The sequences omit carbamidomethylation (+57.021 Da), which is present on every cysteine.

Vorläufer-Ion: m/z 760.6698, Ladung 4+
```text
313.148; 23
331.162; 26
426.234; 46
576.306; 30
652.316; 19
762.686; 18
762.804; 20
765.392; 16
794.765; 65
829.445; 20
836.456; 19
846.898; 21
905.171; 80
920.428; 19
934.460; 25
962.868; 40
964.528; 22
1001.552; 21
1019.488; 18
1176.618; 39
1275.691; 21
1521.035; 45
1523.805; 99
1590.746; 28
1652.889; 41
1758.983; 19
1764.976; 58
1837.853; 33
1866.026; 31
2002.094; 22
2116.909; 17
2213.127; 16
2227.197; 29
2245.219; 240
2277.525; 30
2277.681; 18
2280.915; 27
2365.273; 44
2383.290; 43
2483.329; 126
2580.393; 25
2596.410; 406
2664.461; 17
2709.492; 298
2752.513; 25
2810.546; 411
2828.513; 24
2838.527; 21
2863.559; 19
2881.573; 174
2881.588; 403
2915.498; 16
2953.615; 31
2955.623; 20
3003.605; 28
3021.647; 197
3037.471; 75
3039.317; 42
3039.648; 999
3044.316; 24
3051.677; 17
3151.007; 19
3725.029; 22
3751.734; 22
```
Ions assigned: y(5) (576.306); y(7) +FI (836.456); y(8) +Q (964.528); y(15) (1764.976); y(19) (2245.219); y(20)^3 +H (794.765); y(21) +T (2483.329); y(22) +I (2596.410); y(23) +L (2709.492); y(24) +T (2810.546); y(25) +A (2881.588); b(4) (331.162); b(11) (1176.618); b(12) +V (1275.691); b(16) (1758.983); y(19)-H2O (2227.197); y(20)-NH3 (2365.273); y(25)-H2O (2863.559); b(4)-H2O (313.148); b(5)-H2O (426.234); parent (3039.648)
Matches:
* SAATLITHPFHVITLRSMVQFIGRESK (0.99)
Chemical formula: C137H223N39O37S | Theoretical neutral mass: 3038.6488 Da | Error: +0.4 ppm | Matched intensity: 68% | Bonds covered: 13 of 26 | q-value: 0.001 | From protein: Mitochondrial carrier homolog 2 (Mtch2, Q791V5) | Position in protein: 132-158 | Taxon: Mus musculus | Order taken from the database: S1-A2, P9-H11, I13-R16, S17-V19, F21-I22, G23-K27

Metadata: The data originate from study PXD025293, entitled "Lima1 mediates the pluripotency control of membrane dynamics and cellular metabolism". The sample derives from Mus musculus. Sample conditions: treatment: proximity-dependent biotinylation of Lima1 interactors; extract: anti-biotin antibody enrichment of biotinylated peptides. Protein digestion was performed with trypsin. The peptides were measured on timsTOF Pro. Where isotope peaks gave a fragment's charge, it was converted to its singly charged m/z.